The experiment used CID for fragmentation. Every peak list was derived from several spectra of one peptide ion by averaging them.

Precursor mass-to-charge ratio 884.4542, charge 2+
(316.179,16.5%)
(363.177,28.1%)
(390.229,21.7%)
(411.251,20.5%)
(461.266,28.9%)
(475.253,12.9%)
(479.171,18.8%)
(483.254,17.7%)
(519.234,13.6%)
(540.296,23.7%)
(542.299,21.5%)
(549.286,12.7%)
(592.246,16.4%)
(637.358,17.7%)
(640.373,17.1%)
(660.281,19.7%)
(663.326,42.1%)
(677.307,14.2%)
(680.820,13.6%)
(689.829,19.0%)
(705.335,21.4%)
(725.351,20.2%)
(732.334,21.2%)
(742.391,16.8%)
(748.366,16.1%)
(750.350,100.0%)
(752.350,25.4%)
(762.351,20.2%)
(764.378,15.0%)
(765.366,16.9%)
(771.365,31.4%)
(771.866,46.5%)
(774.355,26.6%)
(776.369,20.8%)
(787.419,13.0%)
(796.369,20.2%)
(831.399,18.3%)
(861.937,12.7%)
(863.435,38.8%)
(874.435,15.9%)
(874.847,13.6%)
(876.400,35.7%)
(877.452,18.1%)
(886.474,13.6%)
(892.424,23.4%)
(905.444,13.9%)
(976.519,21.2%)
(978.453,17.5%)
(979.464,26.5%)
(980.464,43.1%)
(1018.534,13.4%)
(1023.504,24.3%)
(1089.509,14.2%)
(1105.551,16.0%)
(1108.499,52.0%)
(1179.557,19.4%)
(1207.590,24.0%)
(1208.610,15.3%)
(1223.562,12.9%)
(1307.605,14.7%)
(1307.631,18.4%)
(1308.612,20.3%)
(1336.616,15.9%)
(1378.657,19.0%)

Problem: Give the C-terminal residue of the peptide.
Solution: Lysine (K).

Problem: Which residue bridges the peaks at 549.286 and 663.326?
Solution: Observed difference: 114.040. Matching residue: asparagine (N). Residue mass: 114.043.

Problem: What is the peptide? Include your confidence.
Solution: LLYAEDSLISNSVSEK - confident, 99%

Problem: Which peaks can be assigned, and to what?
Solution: 750.350 = y7+, 771.866 = y14++ isotope, 663.326 = y6+, 863.435 = y8+, 771.365 = y14++, 461.266 = b4+, 363.177 = y3+, 774.355 = b7-H2O+, 390.229 = b3+, 705.335 = b6+, 732.334 = y7-H2O+, 976.519 = y9+, 1308.612 = y12+ isotope, 762.351 = y14-H2O++, 689.829 = y13++, 1378.657 = y13+, 479.171 = internal-YAED, 1307.631 = y12+, 877.452 = a8+, 1105.551 = b10+, 905.444 = b8+, 680.820 = y13-H2O++, 1018.534 = b9+, 549.286 = y5+

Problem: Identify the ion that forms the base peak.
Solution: mz=750.350; ion=y7+; description=the last 7 residues (SNSVSEK), charge 1+